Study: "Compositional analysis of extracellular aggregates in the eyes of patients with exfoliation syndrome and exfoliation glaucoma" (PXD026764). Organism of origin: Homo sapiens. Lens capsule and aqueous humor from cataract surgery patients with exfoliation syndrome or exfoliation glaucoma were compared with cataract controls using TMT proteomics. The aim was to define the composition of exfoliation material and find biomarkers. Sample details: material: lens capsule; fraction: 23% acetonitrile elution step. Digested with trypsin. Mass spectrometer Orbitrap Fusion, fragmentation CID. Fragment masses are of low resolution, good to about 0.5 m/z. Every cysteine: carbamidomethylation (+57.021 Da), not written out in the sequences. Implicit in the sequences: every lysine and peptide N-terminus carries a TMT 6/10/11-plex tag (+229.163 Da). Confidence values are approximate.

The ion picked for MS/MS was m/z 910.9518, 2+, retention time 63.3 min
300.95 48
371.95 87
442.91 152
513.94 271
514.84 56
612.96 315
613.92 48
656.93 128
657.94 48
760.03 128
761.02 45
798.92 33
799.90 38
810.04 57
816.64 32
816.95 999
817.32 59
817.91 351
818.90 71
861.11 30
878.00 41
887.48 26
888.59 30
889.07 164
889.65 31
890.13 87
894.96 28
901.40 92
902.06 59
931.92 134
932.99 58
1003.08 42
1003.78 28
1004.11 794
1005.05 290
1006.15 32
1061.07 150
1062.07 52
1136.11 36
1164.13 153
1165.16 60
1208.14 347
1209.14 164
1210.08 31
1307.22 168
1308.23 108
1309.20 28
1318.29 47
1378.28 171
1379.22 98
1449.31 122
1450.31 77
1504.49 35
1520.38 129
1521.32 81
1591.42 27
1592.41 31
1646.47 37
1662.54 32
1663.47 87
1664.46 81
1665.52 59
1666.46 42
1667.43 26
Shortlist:
1. AAAAVFEDCPGWAAR: confident, 99%
Formula: C78[13C]4H122N21[15N]O23S
Theoretical neutral mass: 1819.8878 Da
Error: +0.7 ppm
Explained intensity: 80%
Cleavages seen: 12 of 14
Protein: Chondroadherin-like protein (CHADL, Q6NUI6)
Species: Homo sapiens
Labelled peaks:
y6	656.93
y7	816.95
y8	931.92
y9	1061.07
y10	1208.14
y11	1307.22
y12	1378.28
y13	1449.31
y14	1520.38
b1	300.95
b2	371.95
b3	442.91
b4	513.94
b5	612.96
b6	760.03
b7	889.07
b8	1004.11
b9	1164.13
b11	1318.29
b12	1504.49
b14	1646.47
y7-H2O	798.92
y7-NH3	799.90
a7	861.11
a9	1136.11
b4 isotope	514.84
b5 isotope	613.92
y6 isotope	657.94
b6 isotope	761.02
y8 isotope	932.99
b8 isotope	1005.05
y9 isotope	1062.07
b9 isotope	1165.16
y10 isotope	1209.14
y11 isotope	1308.23
y12 isotope	1379.22
y13 isotope	1450.31
y14 isotope	1521.32